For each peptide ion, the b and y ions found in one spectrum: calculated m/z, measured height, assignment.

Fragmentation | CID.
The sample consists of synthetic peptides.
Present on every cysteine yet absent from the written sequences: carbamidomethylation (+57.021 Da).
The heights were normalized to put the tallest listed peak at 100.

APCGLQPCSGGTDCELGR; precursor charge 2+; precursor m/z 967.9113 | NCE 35
1) 329.128(1.4) <b3>
2) 345.224(1.3) <y3>
3) 386.149(1.2) <b4>
4) 474.267(1.1) <y4>
5) 499.233(6.2) <b5>
6) 526.227(0.1) <y10++>
7) 606.243(0.2) <y11++>
8) 627.292(23.2) <b6>
9) 634.298(12.6) <y5>
10) 654.769(2.4) <y12++>
11) 718.798(0.5) <y13++>
12) 724.345(0.7) <b7>
13) 749.325(2.1) <y6>
14) 775.340(0.2) <y14++>
15) 803.851(0.8) <y15++>
16) 850.372(1.3) <y7>
17) 884.375(6.8) <b8>
18) 907.394(3.2) <y8>
19) 932.393(9.0) <y17++>
20) 964.415(0.1) <y9>
21) 971.407(0.1) <b9>
22) 1028.429(1.1) <b10>
23) 1051.447(5.7) <y10>
24) 1085.450(0.6) <b11>
25) 1186.498(0.7) <b12>
26) 1211.478(2.6) <y11>
27) 1301.525(5.7) <b13>
28) 1308.531(100.0) <y12>
29) 1436.589(6.1) <y13>
30) 1461.556(0.3) <b14>
31) 1549.673(1.3) <y14>
32) 1590.598(1.4) <b15>
33) 1606.695(4.2) <y15>
34) 1703.682(0.9) <b16>
35) 1760.704(0.4) <b17>
36) 1766.725(1.5) <y16>

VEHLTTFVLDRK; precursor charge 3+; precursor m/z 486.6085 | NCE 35
1) 147.113(0.2) <y1>
2) 152.111(1.9) <y2++>
3) 209.624(0.2) <y3++>
4) 229.118(8.1) <b2>
5) 240.134(0.2) <b4++>
6) 266.166(5.1) <y4++>
7) 303.214(9.1) <y2>
8) 315.700(5.8) <y5++>
9) 341.182(0.8) <b6++>
10) 366.177(4.3) <b3>
11) 389.235(8.0) <y6++>
12) 414.716(2.2) <b7++>
13) 418.241(10.3) <y3>
14) 439.758(1.5) <y7++>
15) 479.261(1.4) <b4>
16) 490.282(0.7) <y8++>
17) 520.792(0.8) <b9++>
18) 531.325(28.7) <y4>
19) 546.824(18.3) <y9++>
20) 578.306(3.2) <b10++>
21) 580.309(1.3) <b5>
22) 615.354(100.0) <y10++>
23) 630.393(9.4) <y5>
24) 656.356(3.0) <b11++>
25) 679.875(16.2) <y11++>
26) 681.357(3.2) <b6>
27) 777.462(1.7) <y6>
28) 828.425(10.1) <b7>
29) 878.509(0.7) <y7>
30) 927.493(6.5) <b8>
31) 979.557(1.9) <y8>
32) 1040.578(0.1) <b9>
33) 1092.641(0.2) <y9>
34) 1155.604(1.7) <b10>

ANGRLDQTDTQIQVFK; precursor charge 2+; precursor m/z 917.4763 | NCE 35
1) 294.181(12.3) <y2>
2) 393.250(13.2) <y3>
3) 399.210(6.3) <b4>
4) 486.231(2.6) <b9++>
5) 512.294(6.0) <b5>
6) 521.308(16.0) <y4>
7) 536.755(6.0) <b10++>
8) 540.290(1.3) <y9++>
9) 600.784(18.2) <b11++>
10) 604.320(1.6) <y10++>
11) 627.321(76.6) <b6>
12) 634.392(15.3) <y5>
13) 657.326(18.0) <b12++>
14) 718.375(0.6) <y12++>
15) 721.355(18.3) <b13++>
16) 755.379(16.5) <b7>
17) 762.451(19.2) <y6>
18) 770.889(16.9) <b14++>
19) 796.426(1.8) <y13++>
20) 824.936(8.3) <y14++>
21) 844.424(7.4) <b15++>
22) 856.427(12.2) <b8>
23) 863.499(76.7) <y7>
24) 881.958(5.3) <y15++>
25) 971.454(100.0) <b9>
26) 978.525(7.2) <y8>
27) 1072.502(10.9) <b10>
28) 1079.573(7.9) <y9>
29) 1200.560(28.9) <b11>
30) 1207.632(35.4) <y10>
31) 1313.644(45.6) <b12>
32) 1322.659(5.6) <y11>
33) 1435.743(4.5) <y12>
34) 1441.703(35.1) <b13>
35) 1540.771(48.0) <b14>
36) 1591.844(0.4) <y13>
37) 1648.865(0.2) <y14>
38) 1687.840(11.3) <b15>

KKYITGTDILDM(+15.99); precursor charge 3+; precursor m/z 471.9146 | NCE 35
1) 166.053(12.0) <y1>
2) 257.197(0.4) <b2>
3) 267.176(0.4) <b4++>
4) 281.080(31.6) <y2>
5) 317.700(0.8) <b5++>
6) 346.211(0.7) <b6++>
7) 394.164(5.3) <y3>
8) 396.734(1.4) <b7++>
9) 420.261(0.4) <b3>
10) 454.248(9.6) <b8++>
11) 507.248(0.7) <y4>
12) 510.790(35.0) <b9++>
13) 533.345(1.5) <b4>
14) 567.332(100.0) <b10++>
15) 622.275(0.7) <y5>
16) 624.845(100.0) <b11++>
17) 634.392(2.5) <b5>
18) 643.321(3.4) <y11++>
19) 691.414(0.3) <b6>
20) 723.323(0.1) <y6>
21) 780.344(0.4) <y7>
22) 792.461(0.6) <b7>
23) 881.392(0.1) <y8>
24) 907.488(0.8) <b8>
25) 994.476(0.1) <y9>
26) 1020.572(0.8) <b9>

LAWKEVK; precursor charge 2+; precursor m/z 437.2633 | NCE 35
1) 147.113(10.2) <y1>
2) 185.128(17.2) <b2>
3) 246.181(82.4) <y2>
4) 250.155(0.1) <b4++>
5) 252.163(0.1) <y4++>
6) 345.203(49.9) <y5++>
7) 371.208(7.9) <b3>
8) 375.224(6.3) <y3>
9) 380.721(30.2) <y6++>
10) 499.303(18.8) <b4>
11) 503.319(14.9) <y4>
12) 628.345(100.0) <b5>
13) 689.398(83.3) <y5>
14) 727.414(21.4) <b6>
15) 760.435(18.4) <y6>

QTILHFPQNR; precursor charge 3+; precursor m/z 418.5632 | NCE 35
1) 145.085(0.1) <y2++>
2) 175.119(4.9) <y1>
3) 209.114(0.4) <y3++>
4) 230.114(1.4) <b2>
5) 257.640(19.8) <y4++>
6) 289.162(6.3) <y2>
7) 297.174(1.6) <b5++>
8) 331.174(27.6) <y5++>
9) 343.198(0.7) <b3>
10) 370.708(6.6) <b6++>
11) 399.704(100.0) <y6++>
12) 417.220(0.9) <y3>
13) 419.235(0.2) <b7++>
14) 456.246(66.8) <y7++>
15) 456.282(66.8) <b4>
16) 483.264(0.8) <b8++>
17) 512.788(24.9) <y8++>
18) 514.273(56.3) <y4>
19) 540.285(1.2) <b9++>
20) 563.312(3.7) <y9++>
21) 593.341(2.1) <b5>
22) 661.342(7.4) <y5>
23) 740.409(0.7) <b6>
24) 798.401(0.1) <y6>
25) 837.462(0.1) <b7>

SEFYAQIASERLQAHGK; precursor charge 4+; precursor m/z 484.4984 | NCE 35
1) 138.082(0.1) <y4+++>
2) 147.113(1.5) <y1>
3) 171.100(4.2) <y3++>
4) 204.134(1.4) <y2>
5) 217.082(13.4) <b2>
6) 270.496(1.2) <y7+++>
7) 313.510(2.8) <y8+++>
8) 327.190(2.2) <y6++>
9) 341.193(3.8) <y3>
10) 342.521(3.8) <y9+++>
11) 364.150(15.1) <b3>
12) 366.200(8.4) <y10+++>
13) 403.895(13.8) <y11+++>
14) 405.241(6.3) <y7++>
15) 412.230(6.8) <y4>
16) 446.581(10.5) <y12+++>
17) 470.260(31.1) <y13+++>
18) 513.278(53.8) <y9++>
19) 524.615(10.1) <y14+++>
20) 527.214(7.7) <b4>
21) 540.289(6.8) <y5>
22) 548.797(76.9) <y10++>
23) 573.637(100.0) <y15+++>
24) 577.953(4.5) <b15+++>
25) 596.960(14.1) <b16+++>
26) 598.251(18.1) <b5>
27) 605.339(40.0) <y11++>
28) 641.807(3.0) <b11++>
29) 653.373(4.1) <y6>
30) 669.368(14.2) <y12++>
31) 698.349(4.5) <b12++>
32) 704.886(7.6) <y13++>
33) 726.309(17.6) <b6>
34) 762.378(1.3) <b13++>
35) 786.418(0.7) <y14++>
36) 809.474(0.3) <y7>
37) 839.393(7.2) <b7>
38) 866.426(0.3) <b15++>
39) 910.430(0.2) <b8>
40) 938.517(0.2) <y8>
41) 1025.549(0.2) <y9>

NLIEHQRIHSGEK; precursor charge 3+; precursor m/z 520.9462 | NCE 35
1) 147.113(0.1) <y1>
2) 167.092(0.1) <y3++>
3) 228.134(4.4) <b2>
4) 276.155(0.2) <y2>
5) 279.138(0.2) <y5++>
6) 304.164(0.1) <b5++>
7) 333.177(0.2) <y3>
8) 341.218(4.3) <b3>
9) 368.193(0.1) <b6++>
10) 413.730(0.9) <y7++>
11) 420.209(0.7) <y4>
12) 446.243(0.9) <b7++>
13) 470.261(0.6) <b4>
14) 477.759(4.1) <y8++>
15) 502.785(0.8) <b8++>
16) 546.289(6.2) <y9++>
17) 557.268(1.1) <y5>
18) 571.315(1.3) <b9++>
19) 607.320(1.2) <b5>
20) 610.810(29.4) <y10++>
21) 614.831(0.2) <b10++>
22) 643.342(1.1) <b11++>
23) 667.352(100.0) <y11++>
24) 670.352(0.6) <y6>
25) 707.863(9.6) <b12++>
26) 723.894(3.2) <y12++>
27) 735.378(0.2) <b6>
28) 826.453(0.1) <y7>
29) 891.480(0.1) <b7>
30) 954.512(0.1) <y8>
31) 1004.564(0.1) <b8>

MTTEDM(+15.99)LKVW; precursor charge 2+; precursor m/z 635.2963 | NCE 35
1) 205.097(53.5) <y1>
2) 233.095(2.1) <b2>
3) 304.166(24.5) <y2>
4) 334.143(0.5) <b3>
5) 404.207(1.0) <y6++>
6) 432.261(23.4) <y3>
7) 463.186(5.2) <b4>
8) 483.717(13.5) <b8++>
9) 519.252(29.5) <y8++>
10) 533.251(32.9) <b9++>
11) 545.345(10.4) <y4>
12) 569.776(9.4) <y9++>
13) 578.213(6.4) <b5>
14) 692.380(12.7) <y5>
15) 725.248(6.0) <b6>
16) 807.407(10.2) <y6>
17) 838.332(10.4) <b7>
18) 936.450(8.2) <y7>
19) 966.427(28.7) <b8>
20) 1037.497(13.1) <y8>
21) 1065.495(100.0) <b9>
22) 1138.545(1.7) <y9>

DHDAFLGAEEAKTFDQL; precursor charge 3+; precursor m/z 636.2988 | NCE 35
1) 220.082(0.1) <b4++>
2) 253.093(0.5) <b2>
3) 260.160(2.2) <y2>
4) 350.158(0.3) <b6++>
5) 368.120(0.4) <b3>
6) 375.187(7.7) <y3>
7) 376.203(1.2) <y6++>
8) 378.669(0.6) <b7++>
9) 414.188(4.8) <b8++>
10) 439.157(0.7) <b4>
11) 476.243(0.8) <y8++>
12) 478.709(7.6) <b9++>
13) 522.256(4.6) <y4>
14) 540.764(1.3) <y9++>
15) 543.230(15.5) <b10++>
16) 576.283(1.1) <y10++>
17) 578.749(13.0) <b11++>
18) 604.793(1.5) <y11++>
19) 623.304(7.6) <y5>
20) 642.796(5.5) <b12++>
21) 661.335(1.0) <y12++>
22) 693.320(18.7) <b13++>
23) 699.310(5.9) <b6>
24) 751.398(8.5) <y6>
25) 756.331(3.4) <b7>
26) 766.854(45.6) <b14++>
27) 770.388(0.6) <y14++>
28) 822.436(7.5) <y7>
29) 824.368(34.4) <b15++>
30) 827.368(8.1) <b8>
31) 888.397(100.0) <b16++>
32) 896.431(0.3) <y16++>
33) 951.478(3.7) <y8>
34) 956.411(3.8) <b9>
35) 1080.521(0.9) <y9>
36) 1085.453(1.3) <b10>
37) 1151.558(0.1) <y10>
38) 1156.491(3.6) <b11>
39) 1208.579(0.1) <y11>
40) 1284.585(0.1) <b12>
41) 1385.633(0.1) <b13>
42) 1532.702(0.1) <b14>